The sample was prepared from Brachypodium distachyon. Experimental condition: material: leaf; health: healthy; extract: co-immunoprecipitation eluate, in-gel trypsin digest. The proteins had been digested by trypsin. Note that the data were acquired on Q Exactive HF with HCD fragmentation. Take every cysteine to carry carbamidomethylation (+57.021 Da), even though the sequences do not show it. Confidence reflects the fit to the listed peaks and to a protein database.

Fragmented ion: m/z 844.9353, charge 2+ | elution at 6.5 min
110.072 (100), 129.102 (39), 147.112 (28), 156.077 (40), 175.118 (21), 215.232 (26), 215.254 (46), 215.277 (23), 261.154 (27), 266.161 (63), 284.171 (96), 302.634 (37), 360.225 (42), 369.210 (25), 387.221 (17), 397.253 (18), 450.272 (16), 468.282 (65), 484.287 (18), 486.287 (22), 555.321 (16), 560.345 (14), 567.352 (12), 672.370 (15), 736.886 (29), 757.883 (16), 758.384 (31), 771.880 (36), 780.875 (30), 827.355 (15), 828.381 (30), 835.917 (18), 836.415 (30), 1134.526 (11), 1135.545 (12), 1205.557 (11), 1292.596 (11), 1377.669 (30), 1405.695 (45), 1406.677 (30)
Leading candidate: TDEERKEFVASLHK
Confidence in the match: 0.99
Could also be: nothing close
Modifications: none; Molecular formula: C73H117N21O25; Calculated monoisotopic mass: 1687.8529 Da; Error: +1.8 ppm; Bonds covered: 7 of 13; Protein's organism: Brachypodium distachyon; Neutral mass: 1687.856 Da; Residues whose order the peaks leave open: T1-D2, E4-V9
Ion assignments:
110.072 100 imm. H
129.102 39 y1-18
147.112 28 y1
156.077 40 none
175.118 21 none
215.232 26 none
215.254 46 none
215.277 23 none
261.154 27 none
266.161 63 y2-18
284.171 96 y2
302.634 37 none
360.225 42 none
369.210 25 none
387.221 17 none
397.253 18 y3
450.272 16 none
468.282 65 none
484.287 18 y4
486.287 22 none
555.321 16 y5
560.345 14 none
567.352 12 none
672.370 15 y11^2
736.886 29 y12^2
757.883 16 none
758.384 31 none
771.880 36 b13^2
780.875 30 none
827.355 15 none
828.381 30 none
835.917 18 p-18^2
836.415 30 p-17^2
1134.526 11 b9
1135.545 12 none
1205.557 11 b10
1292.596 11 b11
1377.669 30 none
1405.695 45 b12
1406.677 30 none